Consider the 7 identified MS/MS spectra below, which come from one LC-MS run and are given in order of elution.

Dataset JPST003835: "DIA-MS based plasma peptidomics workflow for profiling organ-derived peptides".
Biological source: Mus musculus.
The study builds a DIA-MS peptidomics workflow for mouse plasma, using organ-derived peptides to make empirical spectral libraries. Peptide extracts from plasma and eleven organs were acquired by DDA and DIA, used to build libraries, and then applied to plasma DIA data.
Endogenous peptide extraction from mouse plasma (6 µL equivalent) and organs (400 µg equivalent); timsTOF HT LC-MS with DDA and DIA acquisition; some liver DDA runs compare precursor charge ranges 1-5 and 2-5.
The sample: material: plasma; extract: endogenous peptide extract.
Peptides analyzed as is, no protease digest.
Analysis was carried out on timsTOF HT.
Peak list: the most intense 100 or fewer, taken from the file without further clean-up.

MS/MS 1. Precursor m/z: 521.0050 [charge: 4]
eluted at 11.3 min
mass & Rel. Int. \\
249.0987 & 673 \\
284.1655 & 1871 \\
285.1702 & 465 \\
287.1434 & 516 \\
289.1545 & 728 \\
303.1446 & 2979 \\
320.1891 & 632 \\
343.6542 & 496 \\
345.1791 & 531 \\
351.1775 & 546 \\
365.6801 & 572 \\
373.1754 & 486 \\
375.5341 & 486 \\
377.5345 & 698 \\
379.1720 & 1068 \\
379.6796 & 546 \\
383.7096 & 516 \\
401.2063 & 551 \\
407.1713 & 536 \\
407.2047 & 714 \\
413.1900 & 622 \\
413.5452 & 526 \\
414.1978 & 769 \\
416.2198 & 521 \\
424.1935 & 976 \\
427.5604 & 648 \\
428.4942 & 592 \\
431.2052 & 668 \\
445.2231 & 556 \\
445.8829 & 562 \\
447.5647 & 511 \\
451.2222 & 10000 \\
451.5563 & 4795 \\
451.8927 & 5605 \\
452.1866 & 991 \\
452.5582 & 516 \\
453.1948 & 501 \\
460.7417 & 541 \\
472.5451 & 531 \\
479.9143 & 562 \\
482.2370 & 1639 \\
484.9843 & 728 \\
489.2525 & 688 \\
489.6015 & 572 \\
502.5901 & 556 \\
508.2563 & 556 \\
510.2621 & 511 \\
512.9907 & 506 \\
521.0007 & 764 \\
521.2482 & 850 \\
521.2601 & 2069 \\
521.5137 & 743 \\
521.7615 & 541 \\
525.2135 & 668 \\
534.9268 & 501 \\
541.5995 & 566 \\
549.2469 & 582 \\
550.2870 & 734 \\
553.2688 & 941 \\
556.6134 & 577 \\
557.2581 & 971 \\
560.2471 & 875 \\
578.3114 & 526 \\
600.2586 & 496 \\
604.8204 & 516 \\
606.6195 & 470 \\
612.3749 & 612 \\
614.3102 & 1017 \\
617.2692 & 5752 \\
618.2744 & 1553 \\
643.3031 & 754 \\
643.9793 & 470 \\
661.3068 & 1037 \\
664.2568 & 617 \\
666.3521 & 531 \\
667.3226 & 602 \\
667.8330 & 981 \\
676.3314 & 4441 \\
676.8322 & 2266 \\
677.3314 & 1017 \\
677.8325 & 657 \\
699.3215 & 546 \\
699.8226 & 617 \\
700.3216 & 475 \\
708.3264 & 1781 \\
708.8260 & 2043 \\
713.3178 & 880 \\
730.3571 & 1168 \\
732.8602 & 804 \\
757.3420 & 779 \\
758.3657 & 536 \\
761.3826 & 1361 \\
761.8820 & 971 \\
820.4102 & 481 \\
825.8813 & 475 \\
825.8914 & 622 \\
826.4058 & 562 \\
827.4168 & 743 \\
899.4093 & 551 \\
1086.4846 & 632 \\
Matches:
1) HKSEIAHRYNDLGEQHF (good, 90%)
Modifications: none; Molecular formula: C91H133N29O28; Precursor error: +1.6 ppm; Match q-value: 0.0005; Neutral mass: 2079.991 Da
Annotation:
289.1545  b5-H2O^2+
303.1446  y2
345.1791  KSE internal
365.6801  y6^2+
401.2063  SEIA internal
431.2052  y3
451.2222  b11^3+
451.5563  b11^3+ isotope
451.8927  b11^3+ 2nd isotope
452.1866  GEQH internal
482.2370  b4
560.2471  y4
617.2692  y5
618.2744  y5 isotope
666.3521  b6
667.3226  b11-H2O^2+
676.3314  b11^2+
676.8322  b11^2+ isotope
677.3314  b11^2+ 2nd isotope
677.8325  b11^2+ 3rd isotope
699.3215  y11-H2O^2+
699.8226  y11-NH3^2+
700.3216  y11-NH3^2+ isotope
708.3264  y11^2+
708.8260  y11^2+ isotope
713.3178  y6-NH3
730.3571  y6
761.3826  b13^2+
761.8820  b13^2+ isotope
899.4093  y15-H2O^2+

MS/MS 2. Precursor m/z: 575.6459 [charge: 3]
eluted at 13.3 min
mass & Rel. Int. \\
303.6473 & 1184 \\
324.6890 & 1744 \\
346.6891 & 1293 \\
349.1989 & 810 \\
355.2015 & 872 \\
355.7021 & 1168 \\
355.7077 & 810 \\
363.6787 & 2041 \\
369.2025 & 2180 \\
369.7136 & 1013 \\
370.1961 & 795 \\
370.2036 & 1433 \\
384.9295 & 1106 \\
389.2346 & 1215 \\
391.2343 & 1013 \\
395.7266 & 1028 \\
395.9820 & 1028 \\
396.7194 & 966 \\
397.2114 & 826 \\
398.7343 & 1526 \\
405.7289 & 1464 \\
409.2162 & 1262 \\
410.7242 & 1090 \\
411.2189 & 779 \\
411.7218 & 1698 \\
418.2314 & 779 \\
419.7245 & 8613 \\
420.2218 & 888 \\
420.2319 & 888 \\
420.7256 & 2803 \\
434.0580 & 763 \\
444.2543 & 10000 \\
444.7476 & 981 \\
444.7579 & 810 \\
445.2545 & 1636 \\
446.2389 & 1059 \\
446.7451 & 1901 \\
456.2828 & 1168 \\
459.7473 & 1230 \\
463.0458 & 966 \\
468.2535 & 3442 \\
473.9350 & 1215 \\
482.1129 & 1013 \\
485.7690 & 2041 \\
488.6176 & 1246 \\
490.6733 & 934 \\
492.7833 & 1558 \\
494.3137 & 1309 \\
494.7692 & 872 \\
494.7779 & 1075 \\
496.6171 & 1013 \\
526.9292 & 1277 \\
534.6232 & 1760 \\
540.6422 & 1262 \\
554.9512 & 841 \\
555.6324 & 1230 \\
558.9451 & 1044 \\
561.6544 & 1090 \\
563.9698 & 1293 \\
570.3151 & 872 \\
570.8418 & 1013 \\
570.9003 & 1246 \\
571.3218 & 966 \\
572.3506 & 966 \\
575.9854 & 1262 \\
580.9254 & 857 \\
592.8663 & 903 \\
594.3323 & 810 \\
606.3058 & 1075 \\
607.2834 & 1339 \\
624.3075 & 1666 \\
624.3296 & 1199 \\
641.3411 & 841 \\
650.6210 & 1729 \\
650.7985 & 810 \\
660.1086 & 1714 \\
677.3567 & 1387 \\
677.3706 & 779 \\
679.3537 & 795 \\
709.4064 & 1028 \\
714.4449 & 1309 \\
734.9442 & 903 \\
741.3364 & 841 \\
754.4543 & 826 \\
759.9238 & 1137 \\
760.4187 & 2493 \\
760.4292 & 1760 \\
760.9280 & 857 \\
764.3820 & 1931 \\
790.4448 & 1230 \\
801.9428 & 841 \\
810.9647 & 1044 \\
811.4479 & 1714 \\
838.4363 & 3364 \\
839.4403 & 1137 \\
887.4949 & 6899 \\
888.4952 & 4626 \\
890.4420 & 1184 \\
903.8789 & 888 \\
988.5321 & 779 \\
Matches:
1) KTHEQLTPLVRSAGTS (good, 90%)
Modifications: none; Molecular formula: C73H125N23O25; Precursor error: -3.4 ppm; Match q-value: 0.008; Neutral mass: 1723.916 Da
Annotation:
303.6473  b5-H2O^2+
349.1989  b3-H2O
369.2025  b6^2+
395.7266  y8^2+
410.7242  b7-H2O^2+
411.2189  b7-NH3^2+
419.7245  b7^2+
420.2218  b7^2+ isotope
444.2543  y9^2+
444.7579  y9^2+ isotope
459.7473  b8-NH3^2+
468.2535  b8^2+
485.7690  y10-H2O^2+
494.7779  y10^2+
606.3058  b5-H2O
607.2834  b5-NH3
624.3075  b5
677.3567  y7
759.9238  b14^2+
760.4292  b14^2+ isotope
760.9280  b14^2+ 2nd isotope
790.4448  y8
801.9428  b15-NH3^2+
838.4363  b7
839.4403  b7 isotope
887.4949  y9
888.4952  y9 isotope
988.5321  y10

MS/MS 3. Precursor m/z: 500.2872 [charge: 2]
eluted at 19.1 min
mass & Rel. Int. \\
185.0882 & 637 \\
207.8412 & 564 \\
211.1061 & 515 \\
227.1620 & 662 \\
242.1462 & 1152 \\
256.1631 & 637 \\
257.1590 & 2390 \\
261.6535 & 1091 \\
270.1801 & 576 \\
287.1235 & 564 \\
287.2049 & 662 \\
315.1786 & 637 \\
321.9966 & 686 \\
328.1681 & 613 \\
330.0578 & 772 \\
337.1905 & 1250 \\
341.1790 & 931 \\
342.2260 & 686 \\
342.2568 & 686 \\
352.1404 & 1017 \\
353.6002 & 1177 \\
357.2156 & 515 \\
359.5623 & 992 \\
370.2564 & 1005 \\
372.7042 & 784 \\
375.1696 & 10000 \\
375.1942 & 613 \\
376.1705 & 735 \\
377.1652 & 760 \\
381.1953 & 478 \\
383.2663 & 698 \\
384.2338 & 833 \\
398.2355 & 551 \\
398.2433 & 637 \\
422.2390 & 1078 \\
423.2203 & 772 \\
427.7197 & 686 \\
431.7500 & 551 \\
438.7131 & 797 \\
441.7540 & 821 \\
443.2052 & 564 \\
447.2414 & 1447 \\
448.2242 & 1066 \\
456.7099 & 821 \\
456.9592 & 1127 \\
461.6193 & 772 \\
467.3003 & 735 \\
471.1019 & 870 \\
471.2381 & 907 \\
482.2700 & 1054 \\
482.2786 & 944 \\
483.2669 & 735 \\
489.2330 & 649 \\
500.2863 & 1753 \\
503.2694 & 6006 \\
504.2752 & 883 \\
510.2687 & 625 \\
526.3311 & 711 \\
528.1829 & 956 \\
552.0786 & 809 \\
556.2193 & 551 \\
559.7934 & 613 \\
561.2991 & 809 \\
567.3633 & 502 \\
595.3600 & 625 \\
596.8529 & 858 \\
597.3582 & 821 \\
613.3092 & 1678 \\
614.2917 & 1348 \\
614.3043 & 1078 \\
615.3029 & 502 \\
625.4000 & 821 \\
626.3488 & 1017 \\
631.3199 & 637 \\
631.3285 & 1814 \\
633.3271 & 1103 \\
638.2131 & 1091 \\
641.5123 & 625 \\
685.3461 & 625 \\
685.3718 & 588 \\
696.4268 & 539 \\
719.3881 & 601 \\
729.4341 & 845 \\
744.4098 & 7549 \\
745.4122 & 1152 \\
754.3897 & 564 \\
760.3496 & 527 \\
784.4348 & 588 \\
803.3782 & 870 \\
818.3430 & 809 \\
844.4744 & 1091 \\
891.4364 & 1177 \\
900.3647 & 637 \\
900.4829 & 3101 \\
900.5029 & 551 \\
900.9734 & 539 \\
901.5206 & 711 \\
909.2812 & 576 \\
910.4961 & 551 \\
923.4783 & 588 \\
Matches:
1) VGVLQKPQM (firm, 99%)
Modifications: none; Molecular formula: C44H78N12O12S; Precursor error: +1.6 ppm; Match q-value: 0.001; Neutral mass: 998.560 Da
Annotation:
256.1631  b3
270.1801  GVL internal
372.7042  y6^2+
375.1696  y3
376.1705  y3 isotope
398.2355  GVLQ internal
422.2390  y7^2+
482.2700  QKPQ internal
500.2863  parent^2+
503.2694  y4
504.2752  y4 isotope
614.2917  y5-NH3
625.4000  b6
631.3199  y5
744.4098  y6
745.4122  y6 isotope
900.5029  y8

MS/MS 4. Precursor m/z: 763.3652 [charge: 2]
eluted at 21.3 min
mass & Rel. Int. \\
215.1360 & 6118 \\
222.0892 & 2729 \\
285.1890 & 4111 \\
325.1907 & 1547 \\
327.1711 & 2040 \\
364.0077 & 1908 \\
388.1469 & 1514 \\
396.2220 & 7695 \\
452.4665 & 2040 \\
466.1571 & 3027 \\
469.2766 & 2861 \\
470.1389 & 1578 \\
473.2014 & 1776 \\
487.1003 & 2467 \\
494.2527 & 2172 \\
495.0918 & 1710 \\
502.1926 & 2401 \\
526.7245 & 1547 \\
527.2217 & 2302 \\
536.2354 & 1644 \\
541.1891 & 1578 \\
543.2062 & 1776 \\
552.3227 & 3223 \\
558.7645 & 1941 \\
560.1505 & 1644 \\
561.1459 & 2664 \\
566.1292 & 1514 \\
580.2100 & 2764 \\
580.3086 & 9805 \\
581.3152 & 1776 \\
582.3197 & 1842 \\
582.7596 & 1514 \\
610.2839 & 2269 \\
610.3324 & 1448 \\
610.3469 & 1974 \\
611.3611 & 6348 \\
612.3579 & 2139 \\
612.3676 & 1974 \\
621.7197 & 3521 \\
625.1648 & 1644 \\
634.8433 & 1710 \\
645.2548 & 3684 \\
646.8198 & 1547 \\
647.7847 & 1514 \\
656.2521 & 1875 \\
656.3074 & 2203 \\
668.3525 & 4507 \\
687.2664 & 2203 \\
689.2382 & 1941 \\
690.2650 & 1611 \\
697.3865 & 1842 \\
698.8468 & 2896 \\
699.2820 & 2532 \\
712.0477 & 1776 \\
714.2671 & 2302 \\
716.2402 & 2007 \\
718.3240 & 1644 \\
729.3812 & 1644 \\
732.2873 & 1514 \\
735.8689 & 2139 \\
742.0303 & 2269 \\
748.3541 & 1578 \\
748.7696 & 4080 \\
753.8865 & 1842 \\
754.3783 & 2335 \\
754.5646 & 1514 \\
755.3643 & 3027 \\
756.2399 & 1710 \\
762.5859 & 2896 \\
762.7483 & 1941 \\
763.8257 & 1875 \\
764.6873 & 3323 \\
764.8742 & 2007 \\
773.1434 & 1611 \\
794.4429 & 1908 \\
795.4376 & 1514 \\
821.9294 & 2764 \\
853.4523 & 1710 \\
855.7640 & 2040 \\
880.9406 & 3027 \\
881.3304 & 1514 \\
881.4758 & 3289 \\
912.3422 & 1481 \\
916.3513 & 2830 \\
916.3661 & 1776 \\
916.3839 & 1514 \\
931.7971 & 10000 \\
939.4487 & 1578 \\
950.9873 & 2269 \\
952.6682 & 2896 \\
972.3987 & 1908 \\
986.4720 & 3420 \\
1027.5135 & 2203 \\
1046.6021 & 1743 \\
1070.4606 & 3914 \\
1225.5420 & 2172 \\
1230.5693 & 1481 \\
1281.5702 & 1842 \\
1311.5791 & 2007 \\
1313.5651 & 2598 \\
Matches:
1) NEEGAGSSPSPGLQPV (good, 90%)
Modifications: none; Molecular formula: C63H100N18O26; Precursor error: +6.7 ppm; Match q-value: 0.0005; Neutral mass: 1524.716 Da
Annotation:
215.1360  y2
541.1891  b6-NH3
610.3469  y6
645.2548  b7
697.3865  y7
714.2671  b8-H2O
732.2873  b8
794.4429  y8
881.4758  y9
916.3661  b10
1311.5791  b14

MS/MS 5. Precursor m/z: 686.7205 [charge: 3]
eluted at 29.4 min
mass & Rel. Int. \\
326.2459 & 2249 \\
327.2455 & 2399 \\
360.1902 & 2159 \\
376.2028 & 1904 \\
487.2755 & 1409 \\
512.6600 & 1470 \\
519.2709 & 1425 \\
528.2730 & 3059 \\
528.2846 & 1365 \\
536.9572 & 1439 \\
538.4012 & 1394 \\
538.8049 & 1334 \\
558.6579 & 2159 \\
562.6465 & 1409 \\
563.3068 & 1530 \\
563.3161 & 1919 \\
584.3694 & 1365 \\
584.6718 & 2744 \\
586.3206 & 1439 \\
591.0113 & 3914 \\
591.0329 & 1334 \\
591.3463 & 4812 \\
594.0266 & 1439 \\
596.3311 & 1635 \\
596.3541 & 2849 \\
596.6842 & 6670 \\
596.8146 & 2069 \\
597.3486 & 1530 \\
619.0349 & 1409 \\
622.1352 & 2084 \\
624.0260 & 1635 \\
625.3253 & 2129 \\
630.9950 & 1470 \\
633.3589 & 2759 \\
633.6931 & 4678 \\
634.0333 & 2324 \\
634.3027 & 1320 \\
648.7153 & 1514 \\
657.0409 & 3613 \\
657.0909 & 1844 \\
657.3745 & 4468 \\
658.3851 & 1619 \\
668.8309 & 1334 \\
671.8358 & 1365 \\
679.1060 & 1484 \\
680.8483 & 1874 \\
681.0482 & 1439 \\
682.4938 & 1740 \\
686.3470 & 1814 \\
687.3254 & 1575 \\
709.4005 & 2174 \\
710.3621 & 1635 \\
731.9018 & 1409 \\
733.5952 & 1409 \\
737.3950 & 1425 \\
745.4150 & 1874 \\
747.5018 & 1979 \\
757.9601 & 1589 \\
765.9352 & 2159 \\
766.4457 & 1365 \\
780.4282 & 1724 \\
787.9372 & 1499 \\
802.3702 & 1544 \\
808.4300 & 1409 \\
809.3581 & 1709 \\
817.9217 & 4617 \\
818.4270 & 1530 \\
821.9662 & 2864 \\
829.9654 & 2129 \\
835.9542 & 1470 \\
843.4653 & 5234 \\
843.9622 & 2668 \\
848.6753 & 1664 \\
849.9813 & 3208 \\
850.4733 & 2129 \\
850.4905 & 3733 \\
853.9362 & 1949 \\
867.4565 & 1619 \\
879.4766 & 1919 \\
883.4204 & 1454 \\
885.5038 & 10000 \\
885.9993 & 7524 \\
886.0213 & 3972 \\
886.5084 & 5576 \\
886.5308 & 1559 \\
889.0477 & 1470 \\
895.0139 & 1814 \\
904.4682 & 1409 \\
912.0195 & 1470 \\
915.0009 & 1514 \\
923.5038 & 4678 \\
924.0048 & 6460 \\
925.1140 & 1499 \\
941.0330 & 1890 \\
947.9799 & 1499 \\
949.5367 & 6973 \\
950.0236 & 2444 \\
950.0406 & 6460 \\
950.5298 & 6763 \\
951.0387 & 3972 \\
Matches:
1) IVIVLGHHLGKDFTPAAQAA (good, 90%)
Modifications: none; Molecular formula: C95H152N26O25; Precursor error: -1.2 ppm; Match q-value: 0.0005; Neutral mass: 2057.140 Da
Annotation:
326.2459  b3
360.1902  y4
528.2730  y6
538.4012  b5
584.3694  b11^2+
586.3206  y12-H2O^2+
633.3589  b12-NH3^2+
681.0482  parent-NH3^3+
765.9352  b14^2+
808.4300  y16-H2O^2+
849.9813  b16^2+
850.4905  b16^2+ isotope
885.5038  b17^2+
885.9993  b17^2+ isotope
886.5084  b17^2+ 2nd isotope
915.0009  y18-NH3^2+
923.5038  y18^2+
924.0048  y18^2+ isotope
941.0330  b18-NH3^2+
949.5367  b18^2+
950.0406  b18^2+ isotope

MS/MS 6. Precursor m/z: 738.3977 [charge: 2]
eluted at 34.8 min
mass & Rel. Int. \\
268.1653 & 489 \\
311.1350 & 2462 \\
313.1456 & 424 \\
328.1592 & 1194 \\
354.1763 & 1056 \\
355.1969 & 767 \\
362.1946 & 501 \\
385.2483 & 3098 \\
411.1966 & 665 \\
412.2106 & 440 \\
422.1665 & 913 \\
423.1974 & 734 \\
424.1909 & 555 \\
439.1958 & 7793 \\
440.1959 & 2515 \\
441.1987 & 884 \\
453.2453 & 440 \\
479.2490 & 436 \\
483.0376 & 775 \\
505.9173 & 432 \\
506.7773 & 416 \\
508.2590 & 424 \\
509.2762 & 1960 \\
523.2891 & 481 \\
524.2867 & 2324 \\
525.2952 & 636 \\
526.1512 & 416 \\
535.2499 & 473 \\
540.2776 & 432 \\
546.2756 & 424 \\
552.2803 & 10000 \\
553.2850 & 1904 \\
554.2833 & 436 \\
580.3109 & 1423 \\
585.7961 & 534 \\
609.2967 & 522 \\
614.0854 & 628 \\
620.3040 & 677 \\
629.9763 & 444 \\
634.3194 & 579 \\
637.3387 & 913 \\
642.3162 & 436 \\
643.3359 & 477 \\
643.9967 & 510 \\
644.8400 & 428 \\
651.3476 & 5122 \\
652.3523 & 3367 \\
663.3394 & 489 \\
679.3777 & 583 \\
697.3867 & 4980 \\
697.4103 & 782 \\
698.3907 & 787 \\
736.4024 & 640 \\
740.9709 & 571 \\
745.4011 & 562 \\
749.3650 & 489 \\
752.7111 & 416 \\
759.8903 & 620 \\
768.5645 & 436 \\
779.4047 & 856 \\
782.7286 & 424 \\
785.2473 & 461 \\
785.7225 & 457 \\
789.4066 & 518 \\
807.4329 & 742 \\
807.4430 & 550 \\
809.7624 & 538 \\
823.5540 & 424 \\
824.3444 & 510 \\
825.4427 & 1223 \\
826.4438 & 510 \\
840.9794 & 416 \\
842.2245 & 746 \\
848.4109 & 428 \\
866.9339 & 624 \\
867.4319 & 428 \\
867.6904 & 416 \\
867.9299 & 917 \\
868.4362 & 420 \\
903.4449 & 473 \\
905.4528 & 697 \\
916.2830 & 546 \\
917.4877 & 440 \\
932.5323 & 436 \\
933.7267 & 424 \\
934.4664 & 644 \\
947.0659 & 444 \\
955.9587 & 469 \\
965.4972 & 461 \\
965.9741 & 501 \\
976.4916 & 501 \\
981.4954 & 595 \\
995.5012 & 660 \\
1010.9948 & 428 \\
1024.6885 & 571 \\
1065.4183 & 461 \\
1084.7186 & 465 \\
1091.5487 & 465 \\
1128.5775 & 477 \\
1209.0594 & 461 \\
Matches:
1) [Gln->pyro-Glu]-QAQQIVQPQSPVAV (good, 90%)
Modifications: cyclisation to pyroglutamate on the N-terminus; Molecular formula: C65H106N18O21; Precursor error: +1.9 ppm; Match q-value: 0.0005; Neutral mass: 1474.781 Da
Annotation:
268.1653  PVA internal
311.1350  b3
328.1592  AQQ internal
354.1763  QPQ internal
355.1969  SPVA internal
385.2483  y4
411.1966  a4
422.1665  b4-NH3
439.1958  b4
440.1959  b4 isotope
441.1987  b4 2nd isotope
453.2453  VQPQ internal
509.2762  PQSPV internal
524.2867  a5
525.2952  a5 isotope
535.2499  b5-NH3
552.2803  b5
553.2850  b5 isotope
554.2833  b5 2nd isotope
580.3109  PQSPVA internal
634.3194  b6-NH3
651.3476  b6
652.3523  b6 isotope
679.3777  y7-H2O
697.3867  y7
698.3907  y7 isotope
779.4047  b7
807.4329  y8-H2O
825.4427  y8
826.4438  y8 isotope
1091.5487  b10

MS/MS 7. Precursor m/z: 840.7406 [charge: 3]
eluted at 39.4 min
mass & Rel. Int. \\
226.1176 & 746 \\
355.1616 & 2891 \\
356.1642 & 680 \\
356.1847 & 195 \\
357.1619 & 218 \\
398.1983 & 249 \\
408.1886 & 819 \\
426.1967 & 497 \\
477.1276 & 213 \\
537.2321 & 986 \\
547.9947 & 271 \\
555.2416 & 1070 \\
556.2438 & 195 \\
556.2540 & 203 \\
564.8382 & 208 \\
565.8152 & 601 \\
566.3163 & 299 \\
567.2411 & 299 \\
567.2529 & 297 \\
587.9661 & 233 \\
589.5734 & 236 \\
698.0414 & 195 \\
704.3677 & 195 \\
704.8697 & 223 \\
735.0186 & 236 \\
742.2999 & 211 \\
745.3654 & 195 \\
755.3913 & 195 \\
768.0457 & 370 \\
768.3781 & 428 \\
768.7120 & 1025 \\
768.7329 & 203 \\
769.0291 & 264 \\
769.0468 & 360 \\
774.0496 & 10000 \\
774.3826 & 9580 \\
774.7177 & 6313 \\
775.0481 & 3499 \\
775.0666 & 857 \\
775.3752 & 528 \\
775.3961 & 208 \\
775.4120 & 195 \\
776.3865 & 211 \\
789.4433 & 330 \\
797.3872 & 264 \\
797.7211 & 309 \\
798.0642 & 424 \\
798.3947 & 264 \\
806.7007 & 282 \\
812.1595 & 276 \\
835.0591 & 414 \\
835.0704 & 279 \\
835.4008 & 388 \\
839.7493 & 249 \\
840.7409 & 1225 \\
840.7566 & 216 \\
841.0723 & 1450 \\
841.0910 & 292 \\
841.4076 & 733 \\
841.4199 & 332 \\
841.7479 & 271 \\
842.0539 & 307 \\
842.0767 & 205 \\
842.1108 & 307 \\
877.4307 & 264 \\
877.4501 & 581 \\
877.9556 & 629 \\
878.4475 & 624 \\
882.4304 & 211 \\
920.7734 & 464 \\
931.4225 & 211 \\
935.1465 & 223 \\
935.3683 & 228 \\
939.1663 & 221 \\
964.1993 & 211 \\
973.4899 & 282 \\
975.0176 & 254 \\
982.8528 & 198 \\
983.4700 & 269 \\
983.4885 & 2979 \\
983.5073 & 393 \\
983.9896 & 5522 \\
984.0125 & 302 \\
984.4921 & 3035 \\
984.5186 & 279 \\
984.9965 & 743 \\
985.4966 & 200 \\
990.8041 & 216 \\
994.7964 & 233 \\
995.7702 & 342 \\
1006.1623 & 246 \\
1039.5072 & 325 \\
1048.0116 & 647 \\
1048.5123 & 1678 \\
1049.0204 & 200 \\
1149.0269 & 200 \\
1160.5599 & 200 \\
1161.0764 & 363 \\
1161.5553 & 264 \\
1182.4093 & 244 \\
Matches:
1) EAPQEPDPFTYDYHTLRIGGLT (good, 90%)
Modifications: none; Molecular formula: C114H166N28O37; Precursor error: +1.2 ppm; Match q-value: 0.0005; Neutral mass: 2519.200 Da
Annotation:
408.1886  b4-H2O
426.1967  b4
537.2321  b5-H2O
555.2416  b5
556.2438  b5 isotope
565.8152  y10^2+
566.3163  y10^2+ isotope
704.8697  y12^2+
755.3913  y13^2+
774.0496  y20^3+
774.3826  y20^3+ isotope
774.7177  y20^3+ 2nd isotope
775.0481  y20^3+ 3rd isotope
797.7211  y21^3+
835.0591  parent-NH3^3+
835.4008  parent-NH3^3+ isotope
840.7409  parent^3+
841.0723  parent^3+ isotope
841.4076  parent^3+ 2nd isotope
841.7479  parent^3+ 3rd isotope
877.4501  y15^2+
877.9556  y15^2+ isotope
983.4885  y17^2+
983.9896  y17^2+ isotope
984.4921  y17^2+ 2nd isotope
984.9965  y17^2+ 3rd isotope
1039.5072  y18-NH3^2+
1048.0116  y18^2+
1160.5599  y20^2+